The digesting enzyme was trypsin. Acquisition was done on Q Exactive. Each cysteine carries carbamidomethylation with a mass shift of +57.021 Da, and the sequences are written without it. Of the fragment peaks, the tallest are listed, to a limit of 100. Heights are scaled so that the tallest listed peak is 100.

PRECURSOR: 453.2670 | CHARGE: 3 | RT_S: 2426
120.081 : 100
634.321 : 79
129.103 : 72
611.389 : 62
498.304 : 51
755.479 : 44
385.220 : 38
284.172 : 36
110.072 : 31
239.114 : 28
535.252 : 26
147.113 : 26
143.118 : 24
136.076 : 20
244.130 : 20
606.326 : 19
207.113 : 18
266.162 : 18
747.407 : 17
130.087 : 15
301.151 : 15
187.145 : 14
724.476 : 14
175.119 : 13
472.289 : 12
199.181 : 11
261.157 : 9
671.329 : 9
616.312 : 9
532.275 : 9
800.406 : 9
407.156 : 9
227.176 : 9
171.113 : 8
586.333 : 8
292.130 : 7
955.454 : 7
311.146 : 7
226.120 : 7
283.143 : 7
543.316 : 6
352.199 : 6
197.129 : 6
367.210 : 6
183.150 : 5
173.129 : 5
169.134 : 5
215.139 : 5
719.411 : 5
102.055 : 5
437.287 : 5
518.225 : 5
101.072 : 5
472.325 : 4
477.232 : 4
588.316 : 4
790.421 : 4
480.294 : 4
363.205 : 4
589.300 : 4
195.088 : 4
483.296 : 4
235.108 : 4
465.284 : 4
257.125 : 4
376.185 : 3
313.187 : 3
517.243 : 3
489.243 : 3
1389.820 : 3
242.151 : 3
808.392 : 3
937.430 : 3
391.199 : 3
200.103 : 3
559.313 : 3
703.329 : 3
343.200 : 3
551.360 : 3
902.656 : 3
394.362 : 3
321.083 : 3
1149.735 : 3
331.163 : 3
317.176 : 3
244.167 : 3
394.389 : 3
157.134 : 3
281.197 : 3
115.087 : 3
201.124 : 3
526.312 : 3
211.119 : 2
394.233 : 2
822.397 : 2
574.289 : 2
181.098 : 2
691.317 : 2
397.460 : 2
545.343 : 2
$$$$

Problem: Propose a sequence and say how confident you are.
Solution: KDSFGVILITHK, very strong

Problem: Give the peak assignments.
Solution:
  110.072 imm H
  120.081 imm F
  129.103 y(1)-H2O
  130.087 y(1)-NH3
  147.113 y(1)
  187.145 int(IT-CO)
  197.129 int(IT-H2O)
  199.181 int(IL-CO)
  207.113 int(SF-CO)
  211.119 int(TH-CO)
  215.139 int(IT)
  226.120 b(2)-H2O
  227.176 int(IL)
  235.108 int(SF)
  239.114 int(TH)
  244.130 b(2)
  266.162 y(2)-H2O
  284.172 y(2)
  292.130 int(SFG)
  331.163 b(3)
  352.199 int(ITH)
  367.210 y(3)-H2O
  385.220 y(3)
  391.199 int(SFGV)
  407.156 int(DSFG)
  465.284 int(LITH)
  480.294 y(4)-H2O
  498.304 y(4)
  517.243 b(5)-H2O
  518.225 b(5)-NH3
  535.252 b(5)
  606.326 a(6)
  611.389 y(5)
  616.312 b(6)-H2O
  634.321 b(6)
  719.411 a(7)
  724.476 y(6)
  747.407 b(7)